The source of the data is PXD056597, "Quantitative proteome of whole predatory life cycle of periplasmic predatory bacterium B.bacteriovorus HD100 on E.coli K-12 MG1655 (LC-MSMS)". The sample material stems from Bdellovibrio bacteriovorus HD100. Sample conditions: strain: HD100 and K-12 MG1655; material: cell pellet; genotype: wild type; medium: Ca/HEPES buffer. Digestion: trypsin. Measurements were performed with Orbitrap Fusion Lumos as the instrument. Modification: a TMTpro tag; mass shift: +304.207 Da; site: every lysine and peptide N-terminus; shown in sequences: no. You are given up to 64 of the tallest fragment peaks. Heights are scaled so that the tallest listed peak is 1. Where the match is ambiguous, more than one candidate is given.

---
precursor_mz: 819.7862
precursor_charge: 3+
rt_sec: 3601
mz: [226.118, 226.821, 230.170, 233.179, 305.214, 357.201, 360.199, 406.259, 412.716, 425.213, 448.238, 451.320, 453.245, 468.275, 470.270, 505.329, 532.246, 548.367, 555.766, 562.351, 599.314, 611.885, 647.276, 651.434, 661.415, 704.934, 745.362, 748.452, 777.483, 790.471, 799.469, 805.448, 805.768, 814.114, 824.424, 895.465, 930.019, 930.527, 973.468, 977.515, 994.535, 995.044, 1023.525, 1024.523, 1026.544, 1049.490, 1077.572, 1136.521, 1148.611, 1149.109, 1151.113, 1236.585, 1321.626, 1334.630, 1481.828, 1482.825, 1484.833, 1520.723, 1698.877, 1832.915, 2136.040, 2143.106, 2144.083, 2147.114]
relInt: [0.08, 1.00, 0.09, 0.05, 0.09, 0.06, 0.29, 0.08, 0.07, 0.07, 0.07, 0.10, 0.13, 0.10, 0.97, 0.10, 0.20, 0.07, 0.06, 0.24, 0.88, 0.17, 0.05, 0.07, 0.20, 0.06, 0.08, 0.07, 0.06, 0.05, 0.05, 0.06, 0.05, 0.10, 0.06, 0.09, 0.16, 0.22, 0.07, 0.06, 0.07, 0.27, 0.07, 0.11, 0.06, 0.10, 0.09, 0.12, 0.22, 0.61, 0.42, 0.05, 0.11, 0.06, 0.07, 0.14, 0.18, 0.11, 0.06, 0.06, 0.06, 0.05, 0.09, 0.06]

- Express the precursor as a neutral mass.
  The value is 2456.337 Da, the product of (m/z − 1.00728) and 3.

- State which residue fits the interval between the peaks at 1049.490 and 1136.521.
  The gap comes to 87.031. The residue that fits is serine (S), residue mass 87.032.

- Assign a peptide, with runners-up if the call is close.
  TVKGEVVSSTFDEPPTR (confident, 99%)

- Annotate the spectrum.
  intact tag: 305.214
b1+: 406.259
y4-NH3+: 453.245
y4+: 470.270
b2+: 505.329
b5++: 562.351
y5+: 599.314
b6++: 611.885
b7++: 661.415
b8++: 704.934
b9++: 748.452
b10-NH3++: 790.471
precursor-NH3+++: 814.114
b12++: 930.019
b12++ iso1: 930.527
b13++: 994.535
y16++: 1026.544
y9+: 1049.490
y10+: 1136.521
y14+: 1520.723